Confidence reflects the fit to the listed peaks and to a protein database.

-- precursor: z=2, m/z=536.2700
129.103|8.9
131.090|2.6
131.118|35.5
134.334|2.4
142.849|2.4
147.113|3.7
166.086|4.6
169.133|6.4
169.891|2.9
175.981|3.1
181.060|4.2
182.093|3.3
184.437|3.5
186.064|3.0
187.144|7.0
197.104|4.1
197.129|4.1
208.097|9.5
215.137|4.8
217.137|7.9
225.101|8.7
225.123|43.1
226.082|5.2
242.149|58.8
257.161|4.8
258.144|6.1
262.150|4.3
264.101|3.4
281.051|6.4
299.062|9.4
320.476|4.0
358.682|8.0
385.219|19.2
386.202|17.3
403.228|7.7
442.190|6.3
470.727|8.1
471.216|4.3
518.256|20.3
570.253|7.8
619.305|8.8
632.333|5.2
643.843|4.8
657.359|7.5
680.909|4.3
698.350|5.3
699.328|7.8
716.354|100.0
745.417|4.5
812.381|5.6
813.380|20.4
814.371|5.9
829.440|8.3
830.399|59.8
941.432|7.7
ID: IQNPTDQQK (high)
PTMs: none | Chemical formula: C44H74N14O17 | Calculated mass: 1070.5356 Da | Precursor error: -9.5 ppm | Matched intensity: 69% | Bonds covered: 6 of 8 | Source protein: Proliferation-associated protein 2G4 (PA2G4, Q9UQ80) | Residues: 202-210 | Protein's organism: Homo sapiens
Peak identities: 147.11 is y1, 403.23 is y3, 518.26 is y4, 619.31 is y5, 716.35 is y6, 358.68 is y6(2+), 830.40 is y7, 242.15 is b2, 129.10 is y1-H2O, 257.16 is y2-H2O, 258.14 is y2-NH3, 385.22 is y3-H2O, 386.20 is y3-NH3, 698.35 is y6-H2O, 699.33 is y6-NH3, 812.38 is y7-H2O, 813.38 is y7-NH3, 941.43 is y8-NH3, 470.73 is y8-H2O(2+), 471.22 is y8-NH3(2+), 225.12 is b2-NH3, 442.19 is int(PTDQ), 570.25 is int(PTDQQ)

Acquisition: The sample under study is from Homo sapiens. Fragmentation mode: HCD.